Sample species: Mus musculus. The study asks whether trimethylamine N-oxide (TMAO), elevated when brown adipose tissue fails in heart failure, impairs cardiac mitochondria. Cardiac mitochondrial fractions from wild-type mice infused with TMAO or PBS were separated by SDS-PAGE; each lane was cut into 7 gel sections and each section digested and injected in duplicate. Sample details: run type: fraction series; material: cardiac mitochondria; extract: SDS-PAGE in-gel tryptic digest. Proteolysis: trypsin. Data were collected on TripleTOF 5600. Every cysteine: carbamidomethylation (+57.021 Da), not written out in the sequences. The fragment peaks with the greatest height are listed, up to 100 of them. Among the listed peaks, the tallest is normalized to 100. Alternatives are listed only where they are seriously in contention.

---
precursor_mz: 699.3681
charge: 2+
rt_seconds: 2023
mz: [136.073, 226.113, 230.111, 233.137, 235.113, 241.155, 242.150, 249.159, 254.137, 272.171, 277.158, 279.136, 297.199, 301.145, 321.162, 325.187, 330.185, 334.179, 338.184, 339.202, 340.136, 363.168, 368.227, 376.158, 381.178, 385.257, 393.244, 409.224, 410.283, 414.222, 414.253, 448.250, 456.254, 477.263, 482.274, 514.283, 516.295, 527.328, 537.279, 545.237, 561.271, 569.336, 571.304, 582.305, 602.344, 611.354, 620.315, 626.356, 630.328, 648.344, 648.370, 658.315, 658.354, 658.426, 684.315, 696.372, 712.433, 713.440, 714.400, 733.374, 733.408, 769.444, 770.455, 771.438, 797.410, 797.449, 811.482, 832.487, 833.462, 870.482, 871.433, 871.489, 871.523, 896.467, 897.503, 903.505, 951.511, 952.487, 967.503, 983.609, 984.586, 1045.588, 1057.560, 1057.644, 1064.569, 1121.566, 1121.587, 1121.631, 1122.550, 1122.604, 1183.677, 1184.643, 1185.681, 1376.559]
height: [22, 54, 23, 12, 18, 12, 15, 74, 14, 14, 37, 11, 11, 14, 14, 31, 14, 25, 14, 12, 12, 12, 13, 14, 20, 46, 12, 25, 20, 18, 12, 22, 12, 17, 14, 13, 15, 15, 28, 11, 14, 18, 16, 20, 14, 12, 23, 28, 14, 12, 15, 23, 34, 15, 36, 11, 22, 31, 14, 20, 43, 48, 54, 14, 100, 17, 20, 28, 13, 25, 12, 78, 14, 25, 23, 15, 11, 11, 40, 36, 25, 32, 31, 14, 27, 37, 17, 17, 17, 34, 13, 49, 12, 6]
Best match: YLGPAVLM[+15.9949]QAYR
Chance of being right: 99%
Elemental formula: C64H100N16O17S
Theoretical neutral mass: 1396.7173 Da
Error: +3.1 ppm
Explained intensity: 28%
Backbone bonds with an ion: 9 of 11
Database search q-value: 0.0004
From protein: Succinate dehydrogenase [ubiquinone] iron-sulfur subunit, mitochondrial (Sdhb, Q9CQA3)
Protein positions: 208-219
Organism: Mus musculus
Observed mass: 1396.722 Da
Annotated peaks: {"338.184": "y2", "409.224": "y3", "537.279": "y4", "684.315": "y5", "797.410": "y6", "896.467": "y7", "967.503": "y8", "1064.569": "y9", "1121.587": "y10", "277.158": "b2", "334.179": "b3", "321.162": "y2-17", "620.315": "y5-64", "733.408": "y6-64", "249.159": "a2", "325.187": "GPAV internal", "363.168": "QAY internal", "136.073": "imm. Y"}